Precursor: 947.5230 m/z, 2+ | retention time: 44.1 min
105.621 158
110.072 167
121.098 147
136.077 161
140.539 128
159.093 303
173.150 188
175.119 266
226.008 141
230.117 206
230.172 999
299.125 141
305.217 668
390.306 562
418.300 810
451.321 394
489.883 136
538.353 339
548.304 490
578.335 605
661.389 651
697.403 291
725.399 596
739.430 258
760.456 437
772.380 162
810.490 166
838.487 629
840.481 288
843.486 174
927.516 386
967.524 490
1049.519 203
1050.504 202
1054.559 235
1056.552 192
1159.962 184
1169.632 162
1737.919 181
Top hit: (+304.21)-LC(+57.02)FLESTSNSK(+304.21)
Confidence in the match: 99%
PTMs: a TMTpro tag on the N-terminus, carbamidomethylation on C2 and a TMTpro tag on K11 | Elemental formula: C70[13C]14H138N16[15N]4O26S | Mass error: +8.0 ppm | Order not shown by the fragments: S8-N9
Identified fragments: 451.321 -> y1 +K(+304.21) | 538.353 -> y2 +S | 739.430 -> y4 +SN | 840.481 -> y5 +T | 927.516 -> y6 +S | 1056.552 -> y7 +E | 1169.632 -> y8 +L | 418.300 -> b1 +(+304.21)-L | 578.335 -> b2 +C(+57.02) | 725.399 -> b3 +F | 838.487 -> b4 +L | 967.524 -> b5 +E | 1054.559 -> b6 +S | 390.306 -> a1 | 697.403 -> a3 | 810.490 -> a4 | 305.217 -> whole tag

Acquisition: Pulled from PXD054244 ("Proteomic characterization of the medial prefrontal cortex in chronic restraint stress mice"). Sampled organism(s): Mus musculus. Medial prefrontal cortex lysed in SDS buffer with protease inhibitors, reduced with DTT, alkylated with iodoacetamide, acetone precipitated, digested, TMT labelled; LC-MS/MS on Orbitrap Fusion Lumos. Conditions of this sample: material: medial prefrontal cortex. The digesting enzyme was trypsin. The data come from Orbitrap Fusion Lumos.